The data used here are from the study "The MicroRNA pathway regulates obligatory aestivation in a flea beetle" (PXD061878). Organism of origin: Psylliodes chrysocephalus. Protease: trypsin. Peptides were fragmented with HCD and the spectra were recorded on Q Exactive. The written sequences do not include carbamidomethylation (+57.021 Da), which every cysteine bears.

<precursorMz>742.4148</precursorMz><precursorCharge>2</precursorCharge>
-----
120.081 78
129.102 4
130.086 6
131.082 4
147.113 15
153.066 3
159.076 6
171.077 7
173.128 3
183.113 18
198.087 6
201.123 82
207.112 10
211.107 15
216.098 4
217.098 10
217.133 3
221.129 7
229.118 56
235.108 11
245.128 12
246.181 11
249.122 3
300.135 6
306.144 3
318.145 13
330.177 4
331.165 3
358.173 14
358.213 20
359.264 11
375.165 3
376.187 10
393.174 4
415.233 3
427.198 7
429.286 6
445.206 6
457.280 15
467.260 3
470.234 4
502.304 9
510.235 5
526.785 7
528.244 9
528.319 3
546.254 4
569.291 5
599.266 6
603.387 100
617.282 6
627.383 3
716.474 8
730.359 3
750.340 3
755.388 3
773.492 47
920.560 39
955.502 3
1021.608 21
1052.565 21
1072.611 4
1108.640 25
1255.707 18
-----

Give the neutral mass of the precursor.
The calculation (m/z − 1.00728) × 2 returns 1482.815 Da.

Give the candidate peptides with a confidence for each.
EVFSTFGIPFLVK
Estimated confidence: 99%
Lower-ranked matches: -

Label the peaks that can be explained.
- 120.08: immonium F
- 129.10: y1-H2O
- 130.09: y1-NH3
- 147.11: y1
- 201.12: a2
- 207.11: internal FS-CO
- 211.11: b2-H2O
- 217.10: internal FS-H2O
- 217.13: internal PF-CO
- 221.13: internal TF-CO
- 229.12: b2
- 235.11: internal FS
- 245.13: internal PF
- 246.18: y2
- 249.12: internal TF
- 306.14: internal TFG
- 358.17: b3-H2O
- 358.21: internal IPF
- 359.26: y3
- 376.19: b3
- 393.17: internal STFG
- 415.23: internal FGIP
- 445.21: b4-H2O
- 457.28: internal PFLV
- 502.30: y9-H2O²⁺
- 546.25: b5-H2O
- 603.39: y5
- 716.47: y6
- 750.34: b7-H2O
- 773.49: y7
- 920.56: y8
- 1021.61: y9
- 1108.64: y10
- 1255.71: y11